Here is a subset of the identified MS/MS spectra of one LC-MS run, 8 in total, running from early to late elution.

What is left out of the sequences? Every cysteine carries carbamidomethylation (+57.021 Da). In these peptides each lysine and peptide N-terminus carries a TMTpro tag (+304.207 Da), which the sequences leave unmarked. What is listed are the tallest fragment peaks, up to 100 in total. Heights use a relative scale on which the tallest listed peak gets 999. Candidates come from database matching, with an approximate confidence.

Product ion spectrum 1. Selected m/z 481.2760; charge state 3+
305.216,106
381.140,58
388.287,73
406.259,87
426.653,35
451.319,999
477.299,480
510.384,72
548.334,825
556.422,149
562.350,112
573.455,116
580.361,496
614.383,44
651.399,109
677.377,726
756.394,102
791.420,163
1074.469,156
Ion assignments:
| m/z | ion |
|---|---|
| 451.32 | y1 |
| 580.36 | y2 |
| 651.40 | y3 |
| 406.26 | b1 |
| 477.30 | b2 |
| 548.33 | b3 |
| 677.38 | b4 |
| 791.42 | b5 |
| 562.35 | y2-H2O |
| 305.22 | whole tag |
Candidate peptides:
  TAAENAEK | secure, 99%
Matched intensity: 84%

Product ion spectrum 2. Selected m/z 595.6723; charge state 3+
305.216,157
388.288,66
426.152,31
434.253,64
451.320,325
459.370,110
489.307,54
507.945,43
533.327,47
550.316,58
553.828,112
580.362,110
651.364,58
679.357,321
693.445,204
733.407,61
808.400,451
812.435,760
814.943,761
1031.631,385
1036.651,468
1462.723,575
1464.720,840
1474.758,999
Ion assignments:
| m/z | ion |
|---|---|
| 451.32 | y1 |
| 580.36 | y2 |
| 693.45 | y3 |
| 489.31 | y6^2 |
| 553.83 | y7^2 |
| 550.32 | b3 |
| 679.36 | b4 |
| 808.40 | b5 |
| 651.36 | a4 |
| 305.22 | whole tag |
Candidate peptides:
  GSTEEGARLEK | secure, 99%
Matched intensity: 26%

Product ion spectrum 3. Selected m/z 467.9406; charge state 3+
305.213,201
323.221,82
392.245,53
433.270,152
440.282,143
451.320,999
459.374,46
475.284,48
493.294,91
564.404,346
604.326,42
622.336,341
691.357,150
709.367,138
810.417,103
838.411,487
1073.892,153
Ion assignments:
| m/z | ion |
|---|---|
| 451.32 | y1 |
| 564.40 | y2 |
| 392.25 | b1 |
| 493.29 | b2 |
| 622.34 | b3 |
| 709.37 | b4 |
| 838.41 | b5 |
| 475.28 | b2-H2O |
| 604.33 | b3-H2O |
| 691.36 | b4-H2O |
| 810.42 | a5 |
| 305.21 | whole tag |
Candidate peptides:
  STESELK | secure, 99%
Matched intensity: 84%

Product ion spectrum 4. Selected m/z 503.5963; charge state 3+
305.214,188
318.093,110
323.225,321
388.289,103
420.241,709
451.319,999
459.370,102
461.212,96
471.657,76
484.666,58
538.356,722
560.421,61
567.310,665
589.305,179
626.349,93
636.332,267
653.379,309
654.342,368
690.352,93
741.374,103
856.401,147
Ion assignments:
| m/z | ion |
|---|---|
| 451.32 | y1 |
| 538.36 | y2 |
| 653.38 | y3 |
| 420.24 | b1 |
| 567.31 | b2 |
| 654.34 | b3 |
| 741.37 | b4 |
| 856.40 | b5 |
| 636.33 | b3-H2O |
| 626.35 | a3 |
| 318.09 | internal SDD |
| 305.21 | whole tag |
Candidate peptides:
  DFSSDDSK | secure, 99%
Matched intensity: 81%

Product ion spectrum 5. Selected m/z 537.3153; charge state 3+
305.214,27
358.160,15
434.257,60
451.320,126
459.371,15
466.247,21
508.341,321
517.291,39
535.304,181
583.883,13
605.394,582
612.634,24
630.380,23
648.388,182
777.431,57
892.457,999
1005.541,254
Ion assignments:
| m/z | ion |
|---|---|
| 451.32 | y1 |
| 508.34 | y2 |
| 605.39 | y3 |
| 434.26 | b1 |
| 535.30 | b2 |
| 648.39 | b3 |
| 777.43 | b4 |
| 892.46 | b5 |
| 1005.54 | b6 |
| 517.29 | b2-H2O |
| 630.38 | b3-H2O |
| 358.16 | internal IED |
| 305.21 | whole tag |
Candidate peptides:
  ETIEDLPGK | secure, 99%
Matched intensity: 98%

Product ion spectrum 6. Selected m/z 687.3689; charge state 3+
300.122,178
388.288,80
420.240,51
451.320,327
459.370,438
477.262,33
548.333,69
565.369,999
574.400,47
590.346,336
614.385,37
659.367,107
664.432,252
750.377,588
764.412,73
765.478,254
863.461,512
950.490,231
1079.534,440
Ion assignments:
| m/z | ion |
|---|---|
| 451.32 | y1 |
| 664.43 | y3 |
| 765.48 | y4 |
| 420.24 | b1 |
| 477.26 | b2 |
| 590.35 | b3 |
| 750.38 | b4 |
| 863.46 | b5 |
| 950.49 | b6 |
| 1079.53 | b7 |
| 548.33 | y2-NH3 |
Candidate peptides:
  DGLCLSESETVNK | secure, 99%
Matched intensity: 61%

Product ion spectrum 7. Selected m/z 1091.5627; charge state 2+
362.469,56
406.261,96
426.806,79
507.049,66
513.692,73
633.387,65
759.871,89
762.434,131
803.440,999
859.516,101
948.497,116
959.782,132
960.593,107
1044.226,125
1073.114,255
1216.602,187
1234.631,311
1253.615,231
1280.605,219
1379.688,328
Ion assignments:
| m/z | ion |
|---|---|
| 803.44 | y7 |
| 1234.63 | y11 |
| 406.26 | b1 |
| 633.39 | b3 |
| 762.43 | b4 |
| 948.50 | b6 |
| 1280.61 | b9 |
| 1379.69 | b10 |
| 1216.60 | y11-H2O |
Candidate peptides:
  TLNEADCATVPPAIRSY | probable, 90%
Matched intensity: 65%

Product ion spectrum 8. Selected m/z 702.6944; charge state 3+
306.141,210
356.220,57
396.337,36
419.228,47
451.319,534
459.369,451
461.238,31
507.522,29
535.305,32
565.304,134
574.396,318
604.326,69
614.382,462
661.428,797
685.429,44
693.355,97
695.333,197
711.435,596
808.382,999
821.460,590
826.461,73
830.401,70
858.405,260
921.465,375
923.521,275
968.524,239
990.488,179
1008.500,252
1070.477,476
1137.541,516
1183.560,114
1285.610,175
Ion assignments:
| m/z | ion |
|---|---|
| 451.32 | y1 |
| 614.38 | y2 |
| 711.44 | y3 |
| 356.22 | y3^2 |
| 826.46 | y4 |
| 923.52 | y5 |
| 535.31 | b2 |
| 695.33 | b3 |
| 858.41 | b4 |
| 1070.48 | b6 |
| 1183.56 | b7 |
| 830.40 | a4 |
Candidate peptides:
  ETCYPDIPDPYK | secure, 99%
Matched intensity: 36%

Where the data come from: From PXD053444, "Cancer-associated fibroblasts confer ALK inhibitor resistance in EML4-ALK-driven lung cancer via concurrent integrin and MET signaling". Biological source: Homo sapiens. The study asks how cancer-associated fibroblasts make EML4-ALK-driven non-small cell lung cancer cells resistant to ALK kinase inhibitors. Cell-type-specific labelling with amino acid precursors (CTAP) was combined with TMTpro 16-plex expression proteomics to compare cancer cells in monoculture and in coculture with fibroblasts, treated with vehicle (DMSO) or an ALK inhibitor, with 4 replicates each. All runs here are high-pH fractions of one multiplexed pool. Urea lysis, reduction/alkylation, Lys-C digestion, TMTpro 16-plex labelling, pooling, high-pH reversed-phase fractionation into 24 concatenated fractions; nanoLC C18 120-min gradient, Q Exactive HF-X, top-20 DDA. Recorded for this sample: run type: fraction series; extract: whole proteome (no phospho-enrichment); tmt channels: vehicle (DMSO) or ALK inhibitor (AL1), monoculture or coculture with fibroblasts, 4 replicates each; fraction: 09.